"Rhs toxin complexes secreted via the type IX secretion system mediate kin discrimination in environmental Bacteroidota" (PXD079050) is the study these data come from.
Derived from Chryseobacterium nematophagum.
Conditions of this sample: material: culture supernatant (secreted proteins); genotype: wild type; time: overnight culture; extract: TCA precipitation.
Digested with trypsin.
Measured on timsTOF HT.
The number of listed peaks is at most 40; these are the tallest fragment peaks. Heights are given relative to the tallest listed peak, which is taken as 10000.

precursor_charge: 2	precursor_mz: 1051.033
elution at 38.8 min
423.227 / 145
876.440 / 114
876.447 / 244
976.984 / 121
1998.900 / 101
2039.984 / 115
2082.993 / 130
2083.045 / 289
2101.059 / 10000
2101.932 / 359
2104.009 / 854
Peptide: KHNFSAGPC[+57.0215]ILPQEVFEK (prob. 60%) or something unlisted (prob. 40%)
Labelled peaks: 423.227 y3, 876.447 y7, 2101.059 p